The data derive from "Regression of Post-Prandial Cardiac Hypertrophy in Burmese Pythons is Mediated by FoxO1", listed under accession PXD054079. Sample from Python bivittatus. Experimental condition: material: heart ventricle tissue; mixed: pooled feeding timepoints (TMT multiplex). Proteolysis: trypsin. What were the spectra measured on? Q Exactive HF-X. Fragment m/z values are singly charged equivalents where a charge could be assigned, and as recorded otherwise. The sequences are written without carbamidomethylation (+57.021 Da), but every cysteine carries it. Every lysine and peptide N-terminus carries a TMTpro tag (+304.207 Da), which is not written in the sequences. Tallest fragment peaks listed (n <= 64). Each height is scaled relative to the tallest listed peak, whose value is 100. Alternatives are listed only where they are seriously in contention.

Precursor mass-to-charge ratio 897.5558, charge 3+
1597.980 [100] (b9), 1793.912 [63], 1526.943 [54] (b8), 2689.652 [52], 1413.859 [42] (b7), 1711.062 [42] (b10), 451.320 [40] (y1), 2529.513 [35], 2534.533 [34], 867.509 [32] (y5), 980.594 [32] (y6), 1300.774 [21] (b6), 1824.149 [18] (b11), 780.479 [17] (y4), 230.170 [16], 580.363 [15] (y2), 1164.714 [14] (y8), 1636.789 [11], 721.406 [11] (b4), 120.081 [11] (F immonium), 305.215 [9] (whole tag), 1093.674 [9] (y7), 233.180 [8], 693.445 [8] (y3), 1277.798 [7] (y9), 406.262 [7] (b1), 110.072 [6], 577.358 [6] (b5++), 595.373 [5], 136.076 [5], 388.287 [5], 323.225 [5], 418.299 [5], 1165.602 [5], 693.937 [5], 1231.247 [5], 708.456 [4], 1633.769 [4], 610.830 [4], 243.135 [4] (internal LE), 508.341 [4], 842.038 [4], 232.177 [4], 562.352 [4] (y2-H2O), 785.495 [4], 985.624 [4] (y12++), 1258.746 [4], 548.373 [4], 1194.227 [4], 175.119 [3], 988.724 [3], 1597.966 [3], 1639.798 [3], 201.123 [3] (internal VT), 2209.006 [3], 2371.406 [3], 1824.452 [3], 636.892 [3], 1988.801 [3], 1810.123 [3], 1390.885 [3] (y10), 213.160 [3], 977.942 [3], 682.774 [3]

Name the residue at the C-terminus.
Lysine (K)

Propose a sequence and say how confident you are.
TVTDKFLLAIISSLEK
Confidence in the match: secure